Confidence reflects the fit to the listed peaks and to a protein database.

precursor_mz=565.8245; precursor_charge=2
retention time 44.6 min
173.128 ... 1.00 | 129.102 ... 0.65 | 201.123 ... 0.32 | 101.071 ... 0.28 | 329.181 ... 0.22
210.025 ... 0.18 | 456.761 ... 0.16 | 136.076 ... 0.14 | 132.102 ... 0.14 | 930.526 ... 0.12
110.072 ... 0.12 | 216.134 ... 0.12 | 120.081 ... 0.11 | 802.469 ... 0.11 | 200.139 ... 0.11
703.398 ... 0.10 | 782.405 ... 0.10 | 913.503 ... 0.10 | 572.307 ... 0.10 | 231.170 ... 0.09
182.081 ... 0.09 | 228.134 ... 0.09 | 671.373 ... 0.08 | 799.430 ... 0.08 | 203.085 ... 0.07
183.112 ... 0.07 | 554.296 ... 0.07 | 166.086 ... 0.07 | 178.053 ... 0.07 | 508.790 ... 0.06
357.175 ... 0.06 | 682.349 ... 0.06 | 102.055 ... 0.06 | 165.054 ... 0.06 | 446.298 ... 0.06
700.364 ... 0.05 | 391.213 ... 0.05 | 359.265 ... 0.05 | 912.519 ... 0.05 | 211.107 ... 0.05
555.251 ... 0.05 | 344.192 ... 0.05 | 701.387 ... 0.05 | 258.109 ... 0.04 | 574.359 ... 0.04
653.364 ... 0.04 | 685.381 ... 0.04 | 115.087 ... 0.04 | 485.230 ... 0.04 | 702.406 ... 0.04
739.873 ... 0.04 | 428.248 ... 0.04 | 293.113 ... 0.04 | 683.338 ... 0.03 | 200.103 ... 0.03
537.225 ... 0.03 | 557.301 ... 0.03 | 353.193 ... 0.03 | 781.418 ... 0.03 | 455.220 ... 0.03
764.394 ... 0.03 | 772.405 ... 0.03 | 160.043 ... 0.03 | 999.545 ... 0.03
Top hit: TVQVEQSKVL (firm)
Molecular formula: C49H87N13O17
Monoisotopic mass: 1129.6343 Da
Precursor error: +0.1 ppm
Intensity explained: 55%
Backbone bonds with an ion: 8 of 9
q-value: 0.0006
Taxon: Homo sapiens
Precursor neutral mass: 1129.634 Da
Peak annotations:
* 173.13 = a(2)
* 201.12 = b(2)
* 101.07 = imm(Q)
* 329.18 = b(3)
* 456.76 = y(8)-H2O^2
* 132.10 = y(1)
* 930.53 = y(8)
* 216.13 = int. SK
* 802.47 = y(7)
* 200.14 = int. VQ-CO
* 703.40 = y(6)
* 913.50 = y(8)-NH3
* 231.17 = y(2)
* 228.13 = int. VQ
* 183.11 = b(2)-H2O
* 357.18 = int. QVE
* 102.06 = imm(E)
* 446.30 = y(4)
* 359.27 = y(3)
* 912.52 = y(8)-H2O
* 344.19 = int. QSK
* 258.11 = int. EQ
* 574.36 = y(5)
* 685.38 = y(6)-H2O
* 428.25 = b(4)
* 999.55 = b(9)

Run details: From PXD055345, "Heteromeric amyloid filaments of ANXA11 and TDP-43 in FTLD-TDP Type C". Sample origin: Homo sapiens. The sample: material: prefrontal cortex, sarkosyl-insoluble filament extract; clinical group: FTLD-TDP type C; extract: sarkosyl-insoluble, chymotrypsin digest; fraction: 2. Digested with chymotrypsin. MS2 spectra: HCD, acquired on Q Exactive Plus.